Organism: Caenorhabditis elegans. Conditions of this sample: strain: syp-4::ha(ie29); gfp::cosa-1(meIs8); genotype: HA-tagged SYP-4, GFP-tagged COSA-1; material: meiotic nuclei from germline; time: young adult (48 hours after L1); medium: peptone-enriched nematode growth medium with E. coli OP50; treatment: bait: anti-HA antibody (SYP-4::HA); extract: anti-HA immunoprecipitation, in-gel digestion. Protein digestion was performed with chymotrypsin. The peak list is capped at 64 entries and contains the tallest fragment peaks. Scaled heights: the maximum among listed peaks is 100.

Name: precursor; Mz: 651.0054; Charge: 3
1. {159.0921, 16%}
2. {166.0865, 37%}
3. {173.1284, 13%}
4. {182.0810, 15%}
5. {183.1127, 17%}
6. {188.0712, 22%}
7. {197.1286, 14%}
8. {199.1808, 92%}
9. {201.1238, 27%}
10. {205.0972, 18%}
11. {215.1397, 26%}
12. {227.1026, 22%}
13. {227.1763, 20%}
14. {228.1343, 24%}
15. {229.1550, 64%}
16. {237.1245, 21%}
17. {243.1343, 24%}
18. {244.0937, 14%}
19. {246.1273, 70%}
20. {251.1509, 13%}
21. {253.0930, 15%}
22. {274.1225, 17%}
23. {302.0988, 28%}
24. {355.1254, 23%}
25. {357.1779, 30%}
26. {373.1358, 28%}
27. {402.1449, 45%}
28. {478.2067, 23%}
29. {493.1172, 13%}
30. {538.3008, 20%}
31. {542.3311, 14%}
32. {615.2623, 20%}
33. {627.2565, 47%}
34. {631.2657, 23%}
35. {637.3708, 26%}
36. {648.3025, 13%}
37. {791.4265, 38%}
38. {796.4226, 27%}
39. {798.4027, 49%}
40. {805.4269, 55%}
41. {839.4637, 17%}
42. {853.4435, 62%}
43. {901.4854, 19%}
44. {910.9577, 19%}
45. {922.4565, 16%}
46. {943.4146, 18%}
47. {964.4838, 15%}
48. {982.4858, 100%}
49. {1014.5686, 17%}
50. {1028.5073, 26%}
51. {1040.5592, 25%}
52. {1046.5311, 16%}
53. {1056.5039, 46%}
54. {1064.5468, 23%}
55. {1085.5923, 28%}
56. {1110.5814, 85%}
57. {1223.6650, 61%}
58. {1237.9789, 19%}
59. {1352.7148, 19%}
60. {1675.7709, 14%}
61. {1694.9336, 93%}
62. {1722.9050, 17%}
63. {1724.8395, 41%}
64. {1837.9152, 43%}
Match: ILENEELKESEVRSLY [0.99]
PTMs: none; Precursor error: -0.1 ppm; Matched intensity: 38%; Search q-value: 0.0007; From protein: Vitellogenin-1 (vit-1, P55155); Residues: 244-259; Neutral mass: 1949.994 Da; Order taken from the database: N4-E5, S10-E11, R13-L15
Matched peaks:
1. {159.0921, 16%} (n/a)
2. {166.0865, 37%} (n/a)
3. {173.1284, 13%} (n/a)
4. {182.0810, 15%} (y1)
5. {183.1127, 17%} (n/a)
6. {188.0712, 22%} (n/a)
7. {197.1286, 14%} (n/a)
8. {199.1808, 92%} (a2)
9. {201.1238, 27%} (n/a)
10. {205.0972, 18%} (n/a)
11. {215.1397, 26%} (n/a)
12. {227.1026, 22%} (n/a)
13. {227.1763, 20%} (b2)
14. {228.1343, 24%} (n/a)
15. {229.1550, 64%} (n/a)
16. {237.1245, 21%} (n/a)
17. {243.1343, 24%} (n/a)
18. {244.0937, 14%} (n/a)
19. {246.1273, 70%} (n/a)
20. {251.1509, 13%} (n/a)
21. {253.0930, 15%} (n/a)
22. {274.1225, 17%} (n/a)
23. {302.0988, 28%} (n/a)
24. {355.1254, 23%} (int ENE-H2O)
25. {357.1779, 30%} (int LEN)
26. {373.1358, 28%} (int ENE)
27. {402.1449, 45%} (n/a)
28. {478.2067, 23%} (n/a)
29. {493.1172, 13%} (n/a)
30. {538.3008, 20%} (y4)
31. {542.3311, 14%} (n/a)
32. {615.2623, 20%} (n/a)
33. {627.2565, 47%} (n/a)
34. {631.2657, 23%} (n/a)
35. {637.3708, 26%} (y5)
36. {648.3025, 13%} (n/a)
37. {791.4265, 38%} (n/a)
38. {796.4226, 27%} (n/a)
39. {798.4027, 49%} (y13 2+)
40. {805.4269, 55%} (n/a)
41. {839.4637, 17%} (n/a)
42. {853.4435, 62%} (y7)
43. {901.4854, 19%} (n/a)
44. {910.9577, 19%} (y15-NH3 2+)
45. {922.4565, 16%} (n/a)
46. {943.4146, 18%} (n/a)
47. {964.4838, 15%} (y8-H2O)
48. {982.4858, 100%} (y8)
49. {1014.5686, 17%} (n/a)
50. {1028.5073, 26%} (n/a)
51. {1040.5592, 25%} (n/a)
52. {1046.5311, 16%} (n/a)
53. {1056.5039, 46%} (n/a)
54. {1064.5468, 23%} (n/a)
55. {1085.5923, 28%} (n/a)
56. {1110.5814, 85%} (y9)
57. {1223.6650, 61%} (y10)
58. {1237.9789, 19%} (n/a)
59. {1352.7148, 19%} (y11)
60. {1675.7709, 14%} (n/a)
61. {1694.9336, 93%} (n/a)
62. {1722.9050, 17%} (n/a)
63. {1724.8395, 41%} (y14)
64. {1837.9152, 43%} (y15)